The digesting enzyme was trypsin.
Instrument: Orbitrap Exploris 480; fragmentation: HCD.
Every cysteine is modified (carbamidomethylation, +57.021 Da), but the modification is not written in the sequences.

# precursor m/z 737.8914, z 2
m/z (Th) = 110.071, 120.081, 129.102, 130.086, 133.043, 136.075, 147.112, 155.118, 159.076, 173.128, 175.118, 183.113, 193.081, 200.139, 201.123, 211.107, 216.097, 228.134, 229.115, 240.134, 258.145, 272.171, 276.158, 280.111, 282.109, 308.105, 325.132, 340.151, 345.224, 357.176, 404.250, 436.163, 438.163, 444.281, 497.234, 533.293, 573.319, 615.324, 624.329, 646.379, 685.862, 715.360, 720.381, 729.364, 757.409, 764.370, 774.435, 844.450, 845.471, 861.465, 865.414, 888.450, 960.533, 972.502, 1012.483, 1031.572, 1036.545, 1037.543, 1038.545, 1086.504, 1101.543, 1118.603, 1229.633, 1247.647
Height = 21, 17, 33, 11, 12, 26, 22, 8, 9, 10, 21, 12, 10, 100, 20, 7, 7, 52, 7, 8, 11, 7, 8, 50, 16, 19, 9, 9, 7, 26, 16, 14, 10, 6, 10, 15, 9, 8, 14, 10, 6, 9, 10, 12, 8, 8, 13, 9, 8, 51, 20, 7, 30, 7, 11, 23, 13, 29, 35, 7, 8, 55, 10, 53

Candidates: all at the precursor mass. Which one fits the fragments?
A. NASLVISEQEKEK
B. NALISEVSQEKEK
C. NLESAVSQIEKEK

NLESAVSQIEKEK (C).

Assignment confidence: 0.99
Peak annotations:
200.139  a2
1118.603  y10
1247.647  y11
228.134  b2
861.465  y7
129.102  y1-H2O
960.533  y8
357.176  b3
1031.572  y9
147.112  y1
404.250  y3
533.293  y4
624.329  y11^2
774.435  y6
258.145  y2-H2O
130.086  y1-NH3
646.379  y5
497.234  b5-H2O
1229.633  y11-H2O
159.076  internal SA
340.151  b3-NH3
276.158  y2
757.409  y6-NH3
615.324  y11-H2O^2
216.097  internal SQ
211.107  b2-NH3